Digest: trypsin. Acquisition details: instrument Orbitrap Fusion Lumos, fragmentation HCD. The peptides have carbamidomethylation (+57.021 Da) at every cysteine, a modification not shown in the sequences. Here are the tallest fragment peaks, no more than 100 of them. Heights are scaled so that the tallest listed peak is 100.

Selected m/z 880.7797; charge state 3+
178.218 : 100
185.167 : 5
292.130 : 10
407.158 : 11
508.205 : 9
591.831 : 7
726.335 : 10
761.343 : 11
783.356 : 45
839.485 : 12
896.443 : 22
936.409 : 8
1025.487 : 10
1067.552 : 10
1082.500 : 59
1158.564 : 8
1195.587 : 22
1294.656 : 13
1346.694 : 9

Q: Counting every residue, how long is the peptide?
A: It has 23 residues.

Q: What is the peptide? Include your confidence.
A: YQDTPGVK[GG]MIVVLGEIGGTEEYK
Reliability: 0.99
Also possible: none

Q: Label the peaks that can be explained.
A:
- 726.335: y6
- 783.356: y7
- 896.443: y8
- 1025.487: y9
- 1082.500: y10
- 1195.587: y11
- 1294.656: y12
- 292.130: b2
- 407.158: b3
- 508.205: b4
- 761.343: b7
- 1346.694: b11